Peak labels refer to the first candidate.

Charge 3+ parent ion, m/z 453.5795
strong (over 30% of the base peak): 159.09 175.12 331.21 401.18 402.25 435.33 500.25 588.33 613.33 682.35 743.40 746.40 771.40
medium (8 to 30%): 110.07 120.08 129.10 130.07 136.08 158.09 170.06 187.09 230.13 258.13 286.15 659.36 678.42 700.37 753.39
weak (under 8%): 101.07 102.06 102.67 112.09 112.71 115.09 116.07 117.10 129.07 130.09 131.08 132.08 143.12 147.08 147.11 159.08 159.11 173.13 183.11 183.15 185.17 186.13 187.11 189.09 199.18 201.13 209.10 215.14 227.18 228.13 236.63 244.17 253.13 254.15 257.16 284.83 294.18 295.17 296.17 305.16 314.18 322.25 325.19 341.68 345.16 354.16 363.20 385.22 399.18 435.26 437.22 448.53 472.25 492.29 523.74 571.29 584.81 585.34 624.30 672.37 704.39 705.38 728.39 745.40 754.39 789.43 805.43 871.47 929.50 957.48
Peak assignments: 175.12 (y1) | 331.21 (y3) | 402.25 (y4) | 588.33 (y5) | 659.36 (y6) | 746.40 (y7) | 286.15 (b2) | 401.18 (b3) | 500.25 (b4) | 613.33 (b5) | 700.37 (b6) | 771.40 (b7) | 957.48 (b8) | 158.09 (y1-NH3) | 257.16 (y2-NH3) | 314.18 (y3-NH3) | 385.22 (y4-NH3) | 571.29 (y5-NH3) | 728.39 (y7-H2O) | 682.35 (b6-H2O) | 341.68 (b6-H2O++) | 753.39 (b7-H2O) | 472.25 (a4) | 585.34 (a5) | 672.37 (a6) | 743.40 (a7) | 101.07 (AG-CO internal) | 129.07 (AG internal) | 131.08 (SA-CO internal) | 159.08 (SA internal) | 173.13 (LS-CO internal) | 183.11 (LS-H2O internal) | 201.13 (LS internal) | 228.13 (AGV internal) | 230.13 (AW-CO internal) | 258.13 (AW internal) | 102.06 (E immonium) | 112.09 (R-NH3 immonium) | 159.09 (W immonium)
Ranked matches:
- REDVLSAWAGVR | 0.99
Mods: none; Calculated mass: 1357.7102 Da; Mass error: +4.7 ppm; Bond coverage: 9 of 11; From protein: Glycerol-3-phosphate dehydrogenase, mitochondrial (GUT2, P32191); Species: Saccharomyces cerevisiae

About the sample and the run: The sample under study is from Saccharomyces cerevisiae. The digestion used trypsin. Fragmentation | HCD.